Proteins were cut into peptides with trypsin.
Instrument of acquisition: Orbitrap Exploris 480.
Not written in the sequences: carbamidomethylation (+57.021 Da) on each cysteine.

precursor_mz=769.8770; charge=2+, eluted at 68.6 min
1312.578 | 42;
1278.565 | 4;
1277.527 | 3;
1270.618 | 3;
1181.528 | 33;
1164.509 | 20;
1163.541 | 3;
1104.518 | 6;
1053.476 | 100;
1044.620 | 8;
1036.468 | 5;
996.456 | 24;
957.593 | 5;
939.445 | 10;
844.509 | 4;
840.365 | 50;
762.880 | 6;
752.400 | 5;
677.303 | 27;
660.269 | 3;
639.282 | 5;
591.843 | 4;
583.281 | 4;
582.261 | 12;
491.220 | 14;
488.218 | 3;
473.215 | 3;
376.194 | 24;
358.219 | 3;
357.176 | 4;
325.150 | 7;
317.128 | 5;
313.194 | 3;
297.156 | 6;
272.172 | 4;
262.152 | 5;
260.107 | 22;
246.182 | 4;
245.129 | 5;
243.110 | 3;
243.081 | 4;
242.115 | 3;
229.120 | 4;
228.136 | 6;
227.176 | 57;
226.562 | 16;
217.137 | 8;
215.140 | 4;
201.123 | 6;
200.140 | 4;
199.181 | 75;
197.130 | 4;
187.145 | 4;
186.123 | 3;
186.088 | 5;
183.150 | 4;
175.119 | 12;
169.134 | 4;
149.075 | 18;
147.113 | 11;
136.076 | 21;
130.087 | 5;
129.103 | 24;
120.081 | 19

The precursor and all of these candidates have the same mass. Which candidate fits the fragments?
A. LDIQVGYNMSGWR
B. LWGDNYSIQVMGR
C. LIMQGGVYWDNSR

The answer is C, LIMQGGVYWDNSR.

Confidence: confident, 99%
Explained peaks:
175.119	y1
262.152	y2
376.194	y3
491.220	y4
677.303	y5
840.365	y6
996.456	y8
1053.476	y9
1181.528	y10
1312.578	y11
227.176	b2
358.219	b3
473.215	y4-H2O
660.269	y5-NH3
1164.509	y10-NH3
582.261	y10-H2O++
199.181	a2
186.088	internal QG
243.110	internal QGG
260.107	internal MQ
317.128	internal MQG
136.076	Y immonium